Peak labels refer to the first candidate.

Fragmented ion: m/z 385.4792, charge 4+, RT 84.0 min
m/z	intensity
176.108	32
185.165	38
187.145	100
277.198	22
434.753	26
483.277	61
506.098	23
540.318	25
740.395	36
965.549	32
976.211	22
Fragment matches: y(6) (740.395), y(7)++ +K (434.753), y(8) +P (965.549), y(8)++ (483.277)
Likeliest peptide: FTLVLPKEEVHVK
ID confidence: 0.90
Mass error: +0.6 ppm; Intensity explained: 37%; Bonds covered: 3 of 12; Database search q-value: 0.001; Protein: Signal-transducing adaptor protein 1 (Stap1, Q9JM90); Residues: 90-102; Species: Mus musculus; Precursor neutral mass: 1537.888 Da; Order not shown by the fragments: F1-L5, E8-K13

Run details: Taxonomy: Mus musculus. Proteins were proteolysed with trypsin. Note that the data were acquired on Orbitrap Exploris 480 with HCD fragmentation.